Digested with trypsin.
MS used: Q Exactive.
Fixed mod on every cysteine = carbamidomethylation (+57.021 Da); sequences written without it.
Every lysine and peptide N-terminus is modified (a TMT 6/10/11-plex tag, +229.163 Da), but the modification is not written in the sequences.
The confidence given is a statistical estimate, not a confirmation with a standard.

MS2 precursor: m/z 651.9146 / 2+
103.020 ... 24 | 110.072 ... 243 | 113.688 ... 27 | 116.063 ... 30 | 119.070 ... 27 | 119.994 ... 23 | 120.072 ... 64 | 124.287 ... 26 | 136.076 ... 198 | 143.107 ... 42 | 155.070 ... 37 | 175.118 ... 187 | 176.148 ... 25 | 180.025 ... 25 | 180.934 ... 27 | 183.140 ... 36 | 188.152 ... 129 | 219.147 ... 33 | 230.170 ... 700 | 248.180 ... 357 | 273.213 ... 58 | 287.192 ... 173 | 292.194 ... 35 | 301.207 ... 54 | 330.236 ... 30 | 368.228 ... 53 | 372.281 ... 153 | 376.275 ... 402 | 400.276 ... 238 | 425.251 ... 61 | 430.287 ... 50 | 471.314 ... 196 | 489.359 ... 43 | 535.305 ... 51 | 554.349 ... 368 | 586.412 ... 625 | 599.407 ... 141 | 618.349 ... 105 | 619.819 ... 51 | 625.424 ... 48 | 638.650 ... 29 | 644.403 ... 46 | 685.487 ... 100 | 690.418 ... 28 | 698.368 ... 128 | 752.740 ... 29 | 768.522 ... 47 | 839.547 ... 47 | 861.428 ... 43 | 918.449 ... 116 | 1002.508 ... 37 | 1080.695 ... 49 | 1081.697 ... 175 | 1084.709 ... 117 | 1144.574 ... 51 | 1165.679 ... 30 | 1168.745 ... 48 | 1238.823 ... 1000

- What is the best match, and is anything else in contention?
  GLAM(ox)VPLK
Probability: 0.99

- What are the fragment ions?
  230.170 intact tag, 287.192 b1+, 372.281 a2+, 376.275 y1+, 400.276 b2+, 471.314 b3+, 489.359 y2+, 554.349 b4-CH4SO+, 586.412 y3+, 618.349 b4+, 685.487 y4+, 768.522 y5-CH4SO+

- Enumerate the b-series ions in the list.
  b1, b2, b3 and b4.